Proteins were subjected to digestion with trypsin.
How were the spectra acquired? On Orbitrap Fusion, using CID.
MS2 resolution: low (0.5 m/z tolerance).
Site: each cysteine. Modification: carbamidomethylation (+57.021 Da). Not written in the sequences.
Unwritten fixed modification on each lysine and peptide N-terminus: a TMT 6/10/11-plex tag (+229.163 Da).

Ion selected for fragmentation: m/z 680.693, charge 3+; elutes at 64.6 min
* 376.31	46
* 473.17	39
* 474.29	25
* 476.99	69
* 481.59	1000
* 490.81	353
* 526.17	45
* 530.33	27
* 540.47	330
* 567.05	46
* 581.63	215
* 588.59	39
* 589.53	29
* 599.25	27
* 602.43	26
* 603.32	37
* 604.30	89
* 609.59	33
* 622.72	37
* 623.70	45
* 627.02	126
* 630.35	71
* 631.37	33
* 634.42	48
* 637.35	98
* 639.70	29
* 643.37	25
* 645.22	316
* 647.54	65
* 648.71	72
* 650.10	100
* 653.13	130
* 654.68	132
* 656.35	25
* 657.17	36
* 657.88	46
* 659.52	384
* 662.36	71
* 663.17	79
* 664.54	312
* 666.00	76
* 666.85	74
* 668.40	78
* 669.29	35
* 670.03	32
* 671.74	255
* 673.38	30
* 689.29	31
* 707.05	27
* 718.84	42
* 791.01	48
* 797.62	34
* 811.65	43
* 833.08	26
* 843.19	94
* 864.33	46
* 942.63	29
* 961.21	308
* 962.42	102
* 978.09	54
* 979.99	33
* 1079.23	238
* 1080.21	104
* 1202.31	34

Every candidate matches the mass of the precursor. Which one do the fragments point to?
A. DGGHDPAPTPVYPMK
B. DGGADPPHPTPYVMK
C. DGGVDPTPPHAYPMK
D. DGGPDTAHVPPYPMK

D

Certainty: firm, 99%
Labelled peaks: y3 = 604.30 | y5 = 864.33 | y6 = 961.21 | y8^2 = 599.25 | b7 = 843.19 | b8^2 = 490.81 | b9 = 1079.23 | b9^2 = 540.47 | b10^2 = 588.59 | b11^2 = 637.35 | b12^2 = 718.84 | b5-H2O = 653.13 | b8-H2O^2 or y6^2 = 481.59 | b9 M+1 = 1080.21